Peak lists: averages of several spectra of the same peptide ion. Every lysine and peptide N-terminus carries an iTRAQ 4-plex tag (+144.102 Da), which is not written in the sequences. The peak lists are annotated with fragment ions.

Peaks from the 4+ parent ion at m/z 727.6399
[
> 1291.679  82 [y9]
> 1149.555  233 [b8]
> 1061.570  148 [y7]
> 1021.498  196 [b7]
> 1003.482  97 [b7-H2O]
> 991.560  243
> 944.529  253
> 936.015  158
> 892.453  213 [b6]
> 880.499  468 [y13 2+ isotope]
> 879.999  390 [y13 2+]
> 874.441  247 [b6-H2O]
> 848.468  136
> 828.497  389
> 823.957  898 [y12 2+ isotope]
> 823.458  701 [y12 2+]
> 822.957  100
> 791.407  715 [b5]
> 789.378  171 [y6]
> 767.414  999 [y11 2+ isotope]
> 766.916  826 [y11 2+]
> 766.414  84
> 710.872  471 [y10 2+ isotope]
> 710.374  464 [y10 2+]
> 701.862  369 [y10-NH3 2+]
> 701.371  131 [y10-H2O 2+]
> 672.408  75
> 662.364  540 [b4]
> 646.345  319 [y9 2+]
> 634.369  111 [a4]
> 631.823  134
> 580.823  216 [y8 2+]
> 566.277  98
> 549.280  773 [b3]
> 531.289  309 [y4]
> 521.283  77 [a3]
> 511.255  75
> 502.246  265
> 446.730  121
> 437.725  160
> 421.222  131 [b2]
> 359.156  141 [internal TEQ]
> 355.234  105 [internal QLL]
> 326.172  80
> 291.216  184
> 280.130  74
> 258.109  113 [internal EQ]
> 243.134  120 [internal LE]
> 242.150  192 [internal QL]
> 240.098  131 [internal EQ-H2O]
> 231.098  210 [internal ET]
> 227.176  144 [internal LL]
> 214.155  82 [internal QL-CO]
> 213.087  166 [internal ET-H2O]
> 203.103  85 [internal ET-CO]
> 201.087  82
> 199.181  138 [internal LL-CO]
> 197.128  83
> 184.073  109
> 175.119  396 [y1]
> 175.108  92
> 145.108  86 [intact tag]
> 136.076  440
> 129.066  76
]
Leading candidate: FEQLETEQLLLQMVKEELQDR (very high, 99%)
Mods: only the fixed ones
Theoretical neutral mass: 2906.5303 Da
Bonds covered: 16 of 20
Residues the ladder does not order: F1-E2, L18-D20

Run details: Species sampled: Plasmodium falciparum. Tandem mass spectra were obtained by HCD.